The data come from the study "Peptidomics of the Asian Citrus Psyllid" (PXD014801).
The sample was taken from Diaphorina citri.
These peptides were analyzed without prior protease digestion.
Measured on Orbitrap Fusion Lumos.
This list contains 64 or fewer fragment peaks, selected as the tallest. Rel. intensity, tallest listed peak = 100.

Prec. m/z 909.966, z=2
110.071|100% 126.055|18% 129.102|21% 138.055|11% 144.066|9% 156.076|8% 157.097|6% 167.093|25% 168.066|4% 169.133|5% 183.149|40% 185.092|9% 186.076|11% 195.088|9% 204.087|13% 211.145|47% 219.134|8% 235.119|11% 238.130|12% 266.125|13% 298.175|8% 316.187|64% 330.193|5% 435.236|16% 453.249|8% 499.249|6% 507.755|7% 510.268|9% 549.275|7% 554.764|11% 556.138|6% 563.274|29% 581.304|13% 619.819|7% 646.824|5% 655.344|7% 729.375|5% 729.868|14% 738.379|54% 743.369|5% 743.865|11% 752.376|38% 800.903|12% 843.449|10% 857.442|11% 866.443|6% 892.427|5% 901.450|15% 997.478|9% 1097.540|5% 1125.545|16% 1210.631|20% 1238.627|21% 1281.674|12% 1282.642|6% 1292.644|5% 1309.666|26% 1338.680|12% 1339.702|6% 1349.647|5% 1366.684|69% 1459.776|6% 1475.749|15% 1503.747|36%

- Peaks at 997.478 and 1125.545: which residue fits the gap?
  Observed difference: 128.067. Matching residue: glutamine (Q). Residue mass: 128.059.

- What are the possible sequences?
  SPVNTRNNNQIAGHPLS [99%]

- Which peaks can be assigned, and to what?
  110.071 = immonium H | 157.097 = a2 | 167.093 = internal-GH-CO | 183.149 = internal-PL-CO | 185.092 = b2 | 195.088 = internal-GH | 211.145 = internal-PL | 219.134 = y2 | 235.119 = internal-HP | 266.125 = internal-AGH | 298.175 = y3-H2O | 316.187 = y3 | 435.236 = y4-H2O | 453.249 = y4 | 499.249 = b5 | 510.268 = y5 | 554.764 = b10-NH3++ | 563.274 = b10++ | 581.304 = y6 | 619.819 = b11++ | 646.824 = b12-NH3++ | 655.344 = b6 | 743.369 = b14-H2O++ | 743.865 = b14-NH3++ | 752.376 = b14++ | 800.903 = b15++ | 857.442 = b16++ | 866.443 = y16++ | 901.450 = p-NH3++ | 997.478 = b9 | 1097.540 = a10 | 1125.545 = b10 | 1210.631 = a11 | 1238.627 = b11 | 1281.674 = a12 | 1292.644 = b12-NH3 | 1309.666 = b12 | 1338.680 = a13 | 1349.647 = b13-NH3 | 1366.684 = b13 | 1475.749 = a14 | 1503.747 = b14

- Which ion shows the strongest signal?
  Peak m/z 110.071 -> immonium H: the immonium ion of histidine.

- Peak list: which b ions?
  b2, b5, b6, b9, b10, b11, b12, b13, b14, b15 and b16.